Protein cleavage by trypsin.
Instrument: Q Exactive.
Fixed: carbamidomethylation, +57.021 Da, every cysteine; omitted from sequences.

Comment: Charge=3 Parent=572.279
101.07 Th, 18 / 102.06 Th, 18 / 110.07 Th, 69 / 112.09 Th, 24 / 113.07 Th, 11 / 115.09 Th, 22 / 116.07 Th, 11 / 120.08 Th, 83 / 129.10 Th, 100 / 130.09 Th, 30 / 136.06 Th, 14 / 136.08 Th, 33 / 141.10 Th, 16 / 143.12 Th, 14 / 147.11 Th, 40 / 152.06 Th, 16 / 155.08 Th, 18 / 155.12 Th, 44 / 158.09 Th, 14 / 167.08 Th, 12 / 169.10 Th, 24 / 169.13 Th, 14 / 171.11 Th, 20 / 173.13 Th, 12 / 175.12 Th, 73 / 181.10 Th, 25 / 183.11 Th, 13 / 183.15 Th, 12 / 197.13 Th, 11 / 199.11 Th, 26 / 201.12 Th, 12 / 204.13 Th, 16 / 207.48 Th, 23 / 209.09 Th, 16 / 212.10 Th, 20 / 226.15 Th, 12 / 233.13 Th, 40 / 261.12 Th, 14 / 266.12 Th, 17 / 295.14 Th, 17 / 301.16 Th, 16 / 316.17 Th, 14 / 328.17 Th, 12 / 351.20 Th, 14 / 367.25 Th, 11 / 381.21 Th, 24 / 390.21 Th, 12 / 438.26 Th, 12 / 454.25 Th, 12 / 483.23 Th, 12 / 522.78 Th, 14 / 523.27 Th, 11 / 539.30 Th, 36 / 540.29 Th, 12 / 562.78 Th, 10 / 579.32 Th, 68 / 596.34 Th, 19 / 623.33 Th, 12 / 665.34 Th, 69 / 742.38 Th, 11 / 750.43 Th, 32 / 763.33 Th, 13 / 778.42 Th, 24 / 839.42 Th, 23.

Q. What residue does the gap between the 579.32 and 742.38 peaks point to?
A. Between the peaks lies a gap of 163.06, matching tyrosine (Y), for which the residue mass is 163.06.

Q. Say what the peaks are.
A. {"y1": 147.11, "y3": 381.21, "y5": 579.32, "y6": 742.38, "y7": 839.42, "b6": 763.33, "y1-18": 129.10, "y1-17": 130.09, "b2-98": 183.11, "b4-98": 454.25, "b6-98": 665.34, "b7-98": 778.42, "internal DRPN": 483.23, "imm. R-17": 112.09, "imm. F": 120.08, "imm. Y": 136.08}

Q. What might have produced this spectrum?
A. S[Phospho]IDRPNIPYPTFSK
Certainty: confident
Could also be: nothing close